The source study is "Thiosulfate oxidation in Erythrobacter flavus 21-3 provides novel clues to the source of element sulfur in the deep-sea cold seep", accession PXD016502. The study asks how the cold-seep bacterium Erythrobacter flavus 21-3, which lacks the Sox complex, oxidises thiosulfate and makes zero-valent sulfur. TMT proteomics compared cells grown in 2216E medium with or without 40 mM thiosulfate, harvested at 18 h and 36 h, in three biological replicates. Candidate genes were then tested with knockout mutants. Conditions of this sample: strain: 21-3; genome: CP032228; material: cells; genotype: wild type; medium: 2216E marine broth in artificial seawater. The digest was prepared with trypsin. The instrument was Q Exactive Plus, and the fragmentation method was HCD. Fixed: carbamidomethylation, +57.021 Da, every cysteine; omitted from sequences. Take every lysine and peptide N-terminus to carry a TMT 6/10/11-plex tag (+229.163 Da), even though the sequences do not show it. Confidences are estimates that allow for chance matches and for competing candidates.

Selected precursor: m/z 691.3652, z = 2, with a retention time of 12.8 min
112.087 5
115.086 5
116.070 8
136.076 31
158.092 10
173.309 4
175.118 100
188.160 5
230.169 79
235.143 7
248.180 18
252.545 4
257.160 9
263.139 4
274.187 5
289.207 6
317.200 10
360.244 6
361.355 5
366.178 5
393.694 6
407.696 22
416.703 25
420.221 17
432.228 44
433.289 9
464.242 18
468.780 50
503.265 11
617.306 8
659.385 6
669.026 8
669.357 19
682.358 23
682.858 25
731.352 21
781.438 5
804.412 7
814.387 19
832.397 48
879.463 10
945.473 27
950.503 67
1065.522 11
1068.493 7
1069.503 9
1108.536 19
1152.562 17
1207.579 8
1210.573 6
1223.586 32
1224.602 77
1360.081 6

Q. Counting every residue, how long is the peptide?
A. Its length is 11 residues.

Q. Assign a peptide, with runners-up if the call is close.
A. {"SDAGGNTIYVR": "99%"}

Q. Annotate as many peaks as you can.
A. 112.09 [Imm-R-NH3], 136.08 [Imm-Y], 158.09 [y1-NH3], 175.12 [y1], 230.17 [tag ion], 235.14 [internal YV-CO], 257.16 [y2-NH3], 263.14 [internal YV], 274.19 [y2], 289.21 [a1], 317.20 [b1], 420.22 [y3-NH3], 432.23 [b2], 503.27 [b3], 617.31 [b5], 682.36 [precursor-H2O++], 682.86 [precursor-NH3++], 731.35 [b6], 814.39 [b7-H2O], 832.40 [b7], 879.46 [y8], 945.47 [b8], 950.50 [y9], 1065.52 [y10], 1108.54 [b9]